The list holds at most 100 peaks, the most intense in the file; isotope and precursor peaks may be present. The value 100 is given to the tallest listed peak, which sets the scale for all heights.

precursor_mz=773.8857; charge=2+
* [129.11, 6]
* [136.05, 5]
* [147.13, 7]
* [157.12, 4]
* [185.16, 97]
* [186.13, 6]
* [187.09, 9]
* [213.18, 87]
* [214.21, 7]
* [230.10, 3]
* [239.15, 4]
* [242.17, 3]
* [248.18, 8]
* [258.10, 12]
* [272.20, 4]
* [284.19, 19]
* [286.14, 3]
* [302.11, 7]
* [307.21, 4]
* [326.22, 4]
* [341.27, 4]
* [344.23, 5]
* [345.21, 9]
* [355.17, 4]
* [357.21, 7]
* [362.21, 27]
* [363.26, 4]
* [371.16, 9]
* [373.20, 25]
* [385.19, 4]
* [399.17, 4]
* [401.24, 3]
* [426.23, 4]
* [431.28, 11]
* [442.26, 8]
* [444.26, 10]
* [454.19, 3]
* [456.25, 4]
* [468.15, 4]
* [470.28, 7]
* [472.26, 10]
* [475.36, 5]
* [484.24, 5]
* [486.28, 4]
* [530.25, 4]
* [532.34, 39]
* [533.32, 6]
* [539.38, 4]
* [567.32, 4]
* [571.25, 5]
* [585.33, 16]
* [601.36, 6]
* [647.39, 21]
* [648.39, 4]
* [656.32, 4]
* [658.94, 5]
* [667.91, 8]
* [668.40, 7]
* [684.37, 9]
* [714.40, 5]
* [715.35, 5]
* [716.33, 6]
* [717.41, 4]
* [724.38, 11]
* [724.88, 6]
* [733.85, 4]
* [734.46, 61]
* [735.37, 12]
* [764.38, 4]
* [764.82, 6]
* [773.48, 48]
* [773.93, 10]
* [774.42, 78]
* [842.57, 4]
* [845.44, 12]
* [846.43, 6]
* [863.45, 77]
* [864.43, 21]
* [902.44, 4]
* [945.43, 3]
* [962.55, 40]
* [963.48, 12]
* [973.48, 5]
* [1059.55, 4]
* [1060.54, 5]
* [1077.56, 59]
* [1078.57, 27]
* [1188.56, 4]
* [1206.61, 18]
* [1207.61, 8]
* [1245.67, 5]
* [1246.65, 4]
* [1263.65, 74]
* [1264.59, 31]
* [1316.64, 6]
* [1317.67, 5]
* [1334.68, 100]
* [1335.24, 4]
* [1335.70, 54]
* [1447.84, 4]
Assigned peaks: 129.11 y1-18; 147.13 y1; 185.16 a2; 213.18 b2; 248.18 y2; 284.19 b3; 341.27 b4; 344.23 y3-18; 345.21 y3-17; 362.21 y3; 363.26 y3+i; 442.26 a5; 470.28 b5; 475.36 y4; 532.34 y5; 533.32 y5+i; 539.38 y10(2+); 567.32 b6-18; 585.33 b6; 647.39 y6; 648.39 y6+i; 667.91 y13(2+); 684.37 b7; 716.33 y7-18; 724.38 y14(2+); 734.46 y7; 735.37 y7+i; 845.44 y8-18; 863.45 y8; 864.43 y8+i; 945.43 y9-17; 962.55 y9; 963.48 y9+i; 1059.55 y10-18; 1060.54 y10-17; 1077.56 y10; 1078.57 y10+i; 1188.56 y11-18; 1206.61 y11; 1207.61 y11+i; 1245.67 y12-18; 1263.65 y12; 1264.59 y12+i; 1316.64 y13-18; 1334.68 y13; 1447.84 y14
ID: VLAGEDVESDGINTK, probability 99%
Modifications: none
Elemental formula: C64H107N17O27
Calculated mass: 1545.7522 Da
Intensity explained: 68%
Protein: Alanine--tRNA ligase (alaS, A9A565)
Residues: 774-788
Species: Nitrosopumilus maritimus
Observed mass: 1545.757 Da

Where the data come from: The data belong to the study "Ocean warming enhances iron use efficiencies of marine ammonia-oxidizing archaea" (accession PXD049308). The sample was prepared from Nitrosopumilus maritimus SCM1. Cleavage enzyme: trypsin. What were the spectra measured on? Orbitrap Fusion. Fragment tolerance: 0.5 m/z.